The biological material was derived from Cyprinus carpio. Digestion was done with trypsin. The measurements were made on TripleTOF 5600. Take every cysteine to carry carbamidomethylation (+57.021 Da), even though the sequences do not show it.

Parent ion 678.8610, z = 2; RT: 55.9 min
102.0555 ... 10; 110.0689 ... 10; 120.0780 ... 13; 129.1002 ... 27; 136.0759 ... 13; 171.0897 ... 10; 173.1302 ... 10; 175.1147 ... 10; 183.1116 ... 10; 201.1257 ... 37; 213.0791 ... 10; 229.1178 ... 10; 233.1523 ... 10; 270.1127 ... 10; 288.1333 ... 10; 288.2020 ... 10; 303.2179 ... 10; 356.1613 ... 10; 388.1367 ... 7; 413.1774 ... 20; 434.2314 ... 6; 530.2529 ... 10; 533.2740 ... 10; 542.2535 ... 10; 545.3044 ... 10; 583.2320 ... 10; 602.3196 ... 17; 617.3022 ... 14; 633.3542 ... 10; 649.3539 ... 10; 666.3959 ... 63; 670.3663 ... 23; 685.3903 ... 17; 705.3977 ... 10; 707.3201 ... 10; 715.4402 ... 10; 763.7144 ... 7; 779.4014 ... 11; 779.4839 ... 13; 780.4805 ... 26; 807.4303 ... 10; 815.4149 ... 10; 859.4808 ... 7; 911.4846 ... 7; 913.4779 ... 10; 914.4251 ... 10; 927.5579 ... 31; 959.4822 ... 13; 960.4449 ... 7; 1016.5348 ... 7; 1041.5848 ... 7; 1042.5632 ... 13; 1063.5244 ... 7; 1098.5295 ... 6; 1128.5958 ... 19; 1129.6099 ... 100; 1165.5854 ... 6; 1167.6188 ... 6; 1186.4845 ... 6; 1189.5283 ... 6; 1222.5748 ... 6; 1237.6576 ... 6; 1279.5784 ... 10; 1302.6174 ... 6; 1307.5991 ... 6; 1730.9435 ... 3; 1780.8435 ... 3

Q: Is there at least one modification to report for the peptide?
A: No modifications to list.

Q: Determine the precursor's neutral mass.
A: Neutral mass: 1355.707 Da; formula: (m/z − 1.00728) × 2.

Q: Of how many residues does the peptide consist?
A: Residues: 11.

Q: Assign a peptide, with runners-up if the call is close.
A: EVSDFISYLKR
ID confidence: confident, 99%

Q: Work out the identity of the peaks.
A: 102.0555 -> a1, 120.0780 -> imm. F, 136.0759 -> imm. Y, 201.1257 -> a2, 229.1178 -> b2, 303.2179 -> y2, 413.1774 -> b4-H2O, 649.3539 -> y5-NH3, 666.3959 -> y5, 779.4839 -> y6, 1041.5848 -> y8, 1128.5958 -> y9, 1165.5854 -> b10-NH3

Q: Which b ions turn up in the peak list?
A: b2.

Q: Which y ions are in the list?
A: y2, y5, y6, y8 and y9.

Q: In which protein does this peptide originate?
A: Protein disulfide-isomerase (LOC109050698, A0A8C1IGN7), residues 477 to 487 (other genes whose proteins hold it: 10).

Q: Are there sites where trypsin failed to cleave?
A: 1: after K10.